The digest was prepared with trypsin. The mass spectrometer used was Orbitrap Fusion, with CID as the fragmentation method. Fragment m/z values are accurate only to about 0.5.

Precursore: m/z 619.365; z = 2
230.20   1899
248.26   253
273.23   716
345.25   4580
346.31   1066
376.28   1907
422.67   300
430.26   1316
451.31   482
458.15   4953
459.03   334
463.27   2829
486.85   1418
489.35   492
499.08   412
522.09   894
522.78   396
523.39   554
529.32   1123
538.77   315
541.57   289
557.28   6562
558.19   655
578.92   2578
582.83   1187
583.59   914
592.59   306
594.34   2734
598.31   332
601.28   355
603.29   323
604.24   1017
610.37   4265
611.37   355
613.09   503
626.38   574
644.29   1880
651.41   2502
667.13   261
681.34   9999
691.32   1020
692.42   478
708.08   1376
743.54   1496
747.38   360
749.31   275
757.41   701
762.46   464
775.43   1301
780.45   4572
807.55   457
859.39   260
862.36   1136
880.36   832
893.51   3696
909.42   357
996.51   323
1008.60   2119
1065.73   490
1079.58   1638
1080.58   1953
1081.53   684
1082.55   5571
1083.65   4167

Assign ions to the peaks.
345.25 = b1, 376.28 = y1, 430.26 = a2, 458.15 = b2, 459.03 = b2 isotope, 463.27 = y2, 529.32 = a3, 557.28 = b3, 558.19 = b3 isotope, 594.34 = y3, 610.37 = precursor-H2O++, 626.38 = b4-H2O, 644.29 = b4, 681.34 = y4, 747.38 = a5, 757.41 = b5-H2O, 762.46 = y5-H2O, 775.43 = b5, 780.45 = y5, 862.36 = b6, 893.51 = y6

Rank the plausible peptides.
(tmt)-DLVSMSK(tmt) (99%)